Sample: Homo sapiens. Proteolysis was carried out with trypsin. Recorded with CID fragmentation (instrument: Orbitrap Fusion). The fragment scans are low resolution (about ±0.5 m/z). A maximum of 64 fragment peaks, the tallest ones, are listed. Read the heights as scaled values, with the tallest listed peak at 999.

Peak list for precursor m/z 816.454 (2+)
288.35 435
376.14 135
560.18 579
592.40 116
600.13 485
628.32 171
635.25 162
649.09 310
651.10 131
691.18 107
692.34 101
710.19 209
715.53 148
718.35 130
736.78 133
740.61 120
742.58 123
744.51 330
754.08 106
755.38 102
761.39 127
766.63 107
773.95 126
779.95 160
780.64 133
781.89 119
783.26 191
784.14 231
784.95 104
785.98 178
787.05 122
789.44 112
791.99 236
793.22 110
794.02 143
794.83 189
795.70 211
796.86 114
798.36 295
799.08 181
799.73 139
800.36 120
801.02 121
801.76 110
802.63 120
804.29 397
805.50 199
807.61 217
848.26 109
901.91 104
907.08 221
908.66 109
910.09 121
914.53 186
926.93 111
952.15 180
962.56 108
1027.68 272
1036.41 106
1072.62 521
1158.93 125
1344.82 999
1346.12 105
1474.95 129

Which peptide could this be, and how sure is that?
[TMT6plex]-SQDLAK[Acetyl]IMADIR (almost certain)

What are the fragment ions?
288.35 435 y2
376.14 135 ?
560.18 579 b3
592.40 116 ?
600.13 485 ?
628.32 171 ?
635.25 162 ?
649.09 310 ?
651.10 131 ?
691.18 107 ?
692.34 101 ?
710.19 209 ?
715.53 148 ?
718.35 130 y6
736.78 133 ?
740.61 120 ?
742.58 123 ?
744.51 330 b5
754.08 106 ?
755.38 102 ?
761.39 127 ?
766.63 107 ?
773.95 126 ?
779.95 160 ?
780.64 133 ?
781.89 119 ?
783.26 191 ?
784.14 231 ?
784.95 104 ?
785.98 178 ?
787.05 122 ?
789.44 112 ?
791.99 236 ?
793.22 110 ?
794.02 143 ?
794.83 189 ?
795.70 211 ?
796.86 114 ?
798.36 295 ?
799.08 181 ?
799.73 139 ?
800.36 120 ?
801.02 121 ?
801.76 110 ?
802.63 120 ?
804.29 397 ?
805.50 199 ?
807.61 217 precursor-H2O++
848.26 109 ?
901.91 104 ?
907.08 221 ?
908.66 109 ?
910.09 121 ?
914.53 186 b6
926.93 111 ?
952.15 180 ?
962.56 108 ?
1027.68 272 b7
1036.41 106 ?
1072.62 521 y9
1158.93 125 ?
1344.82 999 b10
1346.12 105 ?
1474.95 129 ?

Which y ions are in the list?
y2, y6 and y9.

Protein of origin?
Keratin, type I cytoskeletal 18 (KRT18, P05783), residues 242 to 253.